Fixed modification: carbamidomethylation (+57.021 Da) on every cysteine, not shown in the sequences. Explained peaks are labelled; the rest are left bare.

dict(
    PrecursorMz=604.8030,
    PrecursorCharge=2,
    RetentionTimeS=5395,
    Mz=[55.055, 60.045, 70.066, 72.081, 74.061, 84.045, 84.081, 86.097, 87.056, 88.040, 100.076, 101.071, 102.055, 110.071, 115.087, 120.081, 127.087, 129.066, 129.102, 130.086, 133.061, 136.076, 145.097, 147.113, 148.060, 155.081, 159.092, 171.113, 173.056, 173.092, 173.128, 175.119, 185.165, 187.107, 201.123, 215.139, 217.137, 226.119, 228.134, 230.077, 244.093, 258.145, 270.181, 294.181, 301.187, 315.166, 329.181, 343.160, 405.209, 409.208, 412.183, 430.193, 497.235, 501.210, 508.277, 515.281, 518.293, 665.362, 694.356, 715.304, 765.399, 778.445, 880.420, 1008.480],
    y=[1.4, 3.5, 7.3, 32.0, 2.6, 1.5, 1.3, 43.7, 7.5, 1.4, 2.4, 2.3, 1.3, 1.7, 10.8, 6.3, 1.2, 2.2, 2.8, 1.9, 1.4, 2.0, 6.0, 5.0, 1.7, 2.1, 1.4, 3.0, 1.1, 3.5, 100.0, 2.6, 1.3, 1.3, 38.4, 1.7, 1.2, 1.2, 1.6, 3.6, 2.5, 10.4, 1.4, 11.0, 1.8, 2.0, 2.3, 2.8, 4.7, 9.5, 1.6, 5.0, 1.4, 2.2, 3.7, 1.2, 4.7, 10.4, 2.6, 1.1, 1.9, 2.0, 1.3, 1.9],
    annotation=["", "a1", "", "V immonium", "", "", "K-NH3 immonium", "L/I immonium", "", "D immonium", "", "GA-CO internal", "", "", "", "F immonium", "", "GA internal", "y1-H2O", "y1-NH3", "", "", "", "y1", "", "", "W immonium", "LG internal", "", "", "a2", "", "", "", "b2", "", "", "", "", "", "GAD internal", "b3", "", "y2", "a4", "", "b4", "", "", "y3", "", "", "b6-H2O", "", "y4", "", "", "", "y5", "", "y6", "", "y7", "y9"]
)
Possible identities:
- SLGADAWVDFK [99%]
PTMs: none
Molecular formula: C56H81N13O17
Explained intensity: 73%
Backbone bonds with an ion: 9 of 10
Neutral mass: 1207.591 Da
Looks chimeric with: SLNDIFLTER, 2+, precursor 604.32. Ions: y1 = 175.119; b3 = 315.166; y3 = 405.209; b4 = 430.193; y4 = 518.293; y5 = 665.362; y6 = 778.445

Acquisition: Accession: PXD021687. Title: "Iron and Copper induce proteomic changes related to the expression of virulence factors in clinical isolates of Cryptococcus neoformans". The analysed material came from Cryptococcus neoformans VNI. Sample details: strain: clinical isolate 2807 (VNI); material: cytoplasmic protein extract of yeast cells; medium: minimal medium. Cleavage enzyme: trypsin. The data come from Q Exactive HF.